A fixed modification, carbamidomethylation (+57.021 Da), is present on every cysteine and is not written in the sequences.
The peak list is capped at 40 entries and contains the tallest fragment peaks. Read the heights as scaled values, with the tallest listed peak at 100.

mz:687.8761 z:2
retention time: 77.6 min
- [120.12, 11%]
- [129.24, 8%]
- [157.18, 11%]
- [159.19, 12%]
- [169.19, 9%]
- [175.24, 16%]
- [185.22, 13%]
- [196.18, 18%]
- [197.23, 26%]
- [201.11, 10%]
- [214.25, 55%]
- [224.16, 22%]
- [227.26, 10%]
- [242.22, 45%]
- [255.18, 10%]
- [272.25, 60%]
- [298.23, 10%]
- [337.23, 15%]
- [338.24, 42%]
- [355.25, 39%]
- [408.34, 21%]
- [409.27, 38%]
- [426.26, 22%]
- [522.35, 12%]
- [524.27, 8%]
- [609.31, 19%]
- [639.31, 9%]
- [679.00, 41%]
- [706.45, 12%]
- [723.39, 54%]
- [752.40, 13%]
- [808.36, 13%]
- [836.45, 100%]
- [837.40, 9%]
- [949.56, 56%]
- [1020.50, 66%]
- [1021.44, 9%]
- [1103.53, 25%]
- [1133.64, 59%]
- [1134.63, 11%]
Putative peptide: QLLAILNSM(+31.99)SPR
Estimated probability: 0.85
Other candidates: something else (0.15)
Monoisotopic mass: 1373.7337 Da; Precursor error: +2.9 ppm; Matched intensity: 83%; Backbone bonds with an ion: 8 of 11; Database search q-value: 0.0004; Protein match: Uncharacterized protein (SPN3US_0022, G5DEB5); Taxon: Salmonella phage; Precursor neutral mass: 1373.738 Da
Matched peaks: [(836.45, "y7"), (1020.50, "y9"), (272.25, "y2"), (1133.64, "y10"), (949.56, "y8"), (214.25, "a2"), (723.39, "y6"), (242.22, "b2"), (338.24, "b3-NH3"), (679.00, "p-H2O++"), (355.25, "b3"), (409.27, "b4-NH3"), (1103.53, "b10"), (426.26, "b4"), (224.16, "b2-H2O"), (408.34, "b4-H2O"), (609.31, "y5"), (175.24, "y1"), (337.23, "b3-H2O"), (522.35, "b5-NH3 or y4"), (157.18, "y1-H2O"), (1134.63, "y10 isotope"), (255.18, "y2-NH3"), (837.40, "y7 isotope"), (1021.44, "y9 isotope")]

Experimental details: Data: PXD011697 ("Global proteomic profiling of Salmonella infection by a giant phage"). Sample source (organism): Salmonella phage SPN3US. Digestion of the proteins employed trypsin. These spectra were measured on Orbitrap Fusion Lumos. Expect fragment mass errors of up to 0.5 m/z.